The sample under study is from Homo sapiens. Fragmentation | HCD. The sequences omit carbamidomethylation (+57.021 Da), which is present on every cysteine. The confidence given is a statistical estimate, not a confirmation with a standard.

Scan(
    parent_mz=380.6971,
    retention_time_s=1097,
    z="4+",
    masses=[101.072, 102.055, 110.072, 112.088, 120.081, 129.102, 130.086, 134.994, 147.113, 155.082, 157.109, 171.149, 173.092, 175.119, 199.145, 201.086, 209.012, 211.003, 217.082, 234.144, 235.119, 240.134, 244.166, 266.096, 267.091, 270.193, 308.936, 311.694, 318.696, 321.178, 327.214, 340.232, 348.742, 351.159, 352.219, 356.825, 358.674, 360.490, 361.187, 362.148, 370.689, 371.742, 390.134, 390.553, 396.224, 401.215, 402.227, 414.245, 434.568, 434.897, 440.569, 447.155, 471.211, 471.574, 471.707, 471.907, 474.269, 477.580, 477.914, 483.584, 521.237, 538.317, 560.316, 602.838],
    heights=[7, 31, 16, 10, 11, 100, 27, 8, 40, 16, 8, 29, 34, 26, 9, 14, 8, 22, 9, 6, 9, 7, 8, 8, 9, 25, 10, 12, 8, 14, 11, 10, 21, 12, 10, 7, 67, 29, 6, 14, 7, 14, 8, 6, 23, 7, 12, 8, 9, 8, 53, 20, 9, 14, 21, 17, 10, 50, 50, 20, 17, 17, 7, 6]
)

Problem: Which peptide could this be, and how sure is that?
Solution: AEDEKQRDKVSSK, probability 0.99

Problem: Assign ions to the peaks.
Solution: y1 = 147.113 | y2 = 234.144 | y3 = 321.178 | y8 2+ = 474.269 | y9 2+ = 538.317 | y10 2+ = 602.838 | y10 3+ = 402.227 | y11 3+ = 440.569 | y12 3+ = 483.584 | b2 = 201.086 | b6 2+ = 351.159 | y1-H2O = 129.102 | y1-NH3 = 130.086 | a2 = 173.092 | immonium Q = 101.072 | immonium E = 102.055 | immonium R-NH3 = 112.088

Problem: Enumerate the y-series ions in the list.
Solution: y1, y2, y3, y8, y9, y10, y11 and y12.